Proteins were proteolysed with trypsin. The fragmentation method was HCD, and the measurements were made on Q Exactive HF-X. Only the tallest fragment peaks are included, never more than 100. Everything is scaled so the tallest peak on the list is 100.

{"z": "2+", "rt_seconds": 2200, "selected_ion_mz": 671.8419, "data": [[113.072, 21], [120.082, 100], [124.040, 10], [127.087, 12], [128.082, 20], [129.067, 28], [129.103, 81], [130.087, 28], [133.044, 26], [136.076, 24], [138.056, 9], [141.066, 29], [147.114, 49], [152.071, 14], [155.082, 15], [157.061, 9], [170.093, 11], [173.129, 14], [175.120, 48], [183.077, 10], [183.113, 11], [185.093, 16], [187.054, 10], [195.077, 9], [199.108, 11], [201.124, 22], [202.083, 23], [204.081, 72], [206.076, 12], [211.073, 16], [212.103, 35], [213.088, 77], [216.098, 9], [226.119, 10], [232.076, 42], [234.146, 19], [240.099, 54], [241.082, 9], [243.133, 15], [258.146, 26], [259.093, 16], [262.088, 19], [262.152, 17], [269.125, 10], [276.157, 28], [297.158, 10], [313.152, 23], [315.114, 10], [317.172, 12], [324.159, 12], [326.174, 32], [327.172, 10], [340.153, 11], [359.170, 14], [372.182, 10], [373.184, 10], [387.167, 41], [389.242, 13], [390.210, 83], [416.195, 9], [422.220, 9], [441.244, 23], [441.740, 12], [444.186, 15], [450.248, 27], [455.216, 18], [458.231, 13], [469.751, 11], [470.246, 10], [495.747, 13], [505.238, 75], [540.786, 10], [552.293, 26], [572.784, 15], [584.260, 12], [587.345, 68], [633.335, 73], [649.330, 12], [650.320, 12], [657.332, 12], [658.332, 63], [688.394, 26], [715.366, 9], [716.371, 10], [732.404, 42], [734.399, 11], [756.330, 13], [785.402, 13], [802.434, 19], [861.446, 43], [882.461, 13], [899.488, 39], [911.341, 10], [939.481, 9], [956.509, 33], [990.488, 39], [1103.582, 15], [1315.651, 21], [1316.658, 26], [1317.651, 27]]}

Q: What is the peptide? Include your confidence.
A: [-17.0265]-QQFGPNTPTIEK
Certainty: 99%
Competing matches: -

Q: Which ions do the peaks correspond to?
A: 147.114 (y1+); 276.157 (y2+); 389.242 (y3+); 587.345 (y5+); 688.394 (y6+); 802.434 (y7+); 899.488 (y8+); 450.248 (y8++); 956.509 (y9+); 1103.582 (y10+); 552.293 (y10++); 240.099 (b2+); 387.167 (b3+); 444.186 (b4+); 756.330 (b7+); 129.103 (y1-H2O+); 130.087 (y1-NH3+); 258.146 (y2-H2O+); 785.402 (y7-NH3+); 882.461 (y8-NH3+); 441.244 (y8-H2O++); 939.481 (y9-NH3+); 469.751 (y9-H2O++); 470.246 (y9-NH3++); 212.103 (a2+); 359.170 (a3+); 416.195 (a4+); 269.125 (internal GPN); 313.152 (internal PNT); 120.082 (immonium F)

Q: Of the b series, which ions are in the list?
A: b2, b3, b4 and b7.

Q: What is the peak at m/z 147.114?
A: m/z 147.114 represents y1+, namely the last residue (K), charge 1+.

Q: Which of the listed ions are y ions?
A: y1, y2, y3, y5, y6, y7, y8, y9 and y10.

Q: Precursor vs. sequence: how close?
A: theoretical_mz=671.8355; error=+9.5 ppm.